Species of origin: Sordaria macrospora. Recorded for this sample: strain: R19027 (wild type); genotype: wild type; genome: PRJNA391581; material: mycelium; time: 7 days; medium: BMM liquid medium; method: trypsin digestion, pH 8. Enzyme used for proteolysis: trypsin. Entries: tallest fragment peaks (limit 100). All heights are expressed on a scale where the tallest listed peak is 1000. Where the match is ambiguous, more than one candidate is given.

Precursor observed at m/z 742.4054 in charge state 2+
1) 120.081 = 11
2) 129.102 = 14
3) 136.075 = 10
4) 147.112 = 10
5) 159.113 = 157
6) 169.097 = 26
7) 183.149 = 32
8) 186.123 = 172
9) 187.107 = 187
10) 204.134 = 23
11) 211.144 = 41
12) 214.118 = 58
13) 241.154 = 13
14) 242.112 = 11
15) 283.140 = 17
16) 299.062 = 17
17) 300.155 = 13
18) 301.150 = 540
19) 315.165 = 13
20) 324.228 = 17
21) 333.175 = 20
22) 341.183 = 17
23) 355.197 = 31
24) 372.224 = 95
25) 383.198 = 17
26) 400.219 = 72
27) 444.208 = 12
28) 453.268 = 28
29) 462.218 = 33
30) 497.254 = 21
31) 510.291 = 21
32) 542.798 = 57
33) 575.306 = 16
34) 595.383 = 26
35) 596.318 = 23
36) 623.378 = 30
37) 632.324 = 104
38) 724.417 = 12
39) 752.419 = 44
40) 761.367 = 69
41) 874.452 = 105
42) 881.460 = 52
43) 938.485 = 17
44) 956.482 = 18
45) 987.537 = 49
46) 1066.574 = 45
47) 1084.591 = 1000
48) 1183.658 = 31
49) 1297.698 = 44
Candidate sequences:
  SVNVPLLEGLEEGK: 0.99
Modifications: none
Theoretical neutral mass: 1482.7930 Da
Error: +2.2 ppm
Matched intensity: 90%
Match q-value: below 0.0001
Species: Sordaria macrospora
Observed mass: 1482.796 Da
Matched peaks: 129.102 is y1-H2O, 147.112 is y1, 159.113 is a2, 169.097 is b2-H2O, 183.149 is internal PL-CO, 186.123 is y2-H2O, 187.107 is b2, 204.134 is y2, 211.144 is internal PL, 214.118 is internal VN, 283.140 is b3-H2O, 300.155 is internal LEG, 301.150 is b3, 315.165 is y3-H2O, 324.228 is internal PLL, 333.175 is y3, 372.224 is a4, 400.219 is b4, 444.208 is y4-H2O, 453.268 is internal PLLE, 462.218 is y4, 510.291 is internal PLLEG, 542.798 is y10(2+), 575.306 is y5, 623.378 is internal PLLEGL, 632.324 is y6, 761.367 is y7, 874.452 is y8, 987.537 is y9, 1066.574 is y10-H2O, 1084.591 is y10, 1183.658 is y11, 1297.698 is y12